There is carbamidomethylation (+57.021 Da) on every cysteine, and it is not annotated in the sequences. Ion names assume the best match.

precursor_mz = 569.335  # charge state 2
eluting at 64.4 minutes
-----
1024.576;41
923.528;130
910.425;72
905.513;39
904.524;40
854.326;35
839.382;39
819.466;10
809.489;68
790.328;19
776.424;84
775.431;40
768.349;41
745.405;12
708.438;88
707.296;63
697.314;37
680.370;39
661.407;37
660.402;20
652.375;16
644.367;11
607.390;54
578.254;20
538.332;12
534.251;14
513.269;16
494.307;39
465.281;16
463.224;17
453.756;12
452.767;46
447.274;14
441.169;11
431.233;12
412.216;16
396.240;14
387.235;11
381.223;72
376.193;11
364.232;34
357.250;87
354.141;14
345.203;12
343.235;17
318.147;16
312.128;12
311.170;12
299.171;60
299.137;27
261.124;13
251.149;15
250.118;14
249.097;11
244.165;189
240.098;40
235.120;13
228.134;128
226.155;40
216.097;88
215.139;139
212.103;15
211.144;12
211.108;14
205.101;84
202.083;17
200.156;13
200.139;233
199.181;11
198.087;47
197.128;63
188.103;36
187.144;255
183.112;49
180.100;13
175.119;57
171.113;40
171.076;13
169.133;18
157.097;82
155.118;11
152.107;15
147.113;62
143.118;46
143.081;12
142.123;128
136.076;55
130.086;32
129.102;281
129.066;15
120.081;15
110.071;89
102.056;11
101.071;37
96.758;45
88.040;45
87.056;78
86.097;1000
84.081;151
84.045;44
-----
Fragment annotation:
147.113 → y1 +K
244.165 → y2 +P
381.223 → y3 +H
494.307 → y4 +L
607.390 → y5 +I
708.438 → y6 +T
809.489 → y7 +T
923.528 → y8 +N
1024.576 → y9 +T
215.139 → b2 +IT
129.102 → y1-H2O
130.086 → y1-NH3
226.155 → y2-H2O
396.240 → y7-H2O 2+
905.513 → y8-H2O
453.756 → y8-NH3 2+
197.128 → b2-H2O
311.170 → b3-H2O
412.216 → b4-H2O
513.269 → b5-H2O
187.144 → a2
188.103 → int. TN-CO
198.087 → int. TN-H2O
216.097 → int. TN
235.120 → int. HP
251.149 → int. LH
364.232 → int. ILH
465.281 → int. TILH
84.081 → imm K-NH3
86.097 → imm L/I
87.056 → imm N
110.071 → imm H
Proposed peptides:
1. ITNTTILHPK, 0.99
Theoretical neutral mass: 1136.6554 Da
Intensity explained: 58%
Backbone bonds with an ion: 9 of 9
Protein match: calcium/calmodulin-dependent protein kinase (TRIADDRAFT_50756, B3S632)
Position in protein: 400-409
Order not shown by the fragments: none

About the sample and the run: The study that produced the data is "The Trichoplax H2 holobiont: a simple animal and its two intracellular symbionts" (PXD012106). The sample was sourced from Trichoplax sp. H2. Conditions of this sample: material: whole animals. Digestion: trypsin. Spectra were acquired by HCD fragmentation; the instrument was Q Exactive.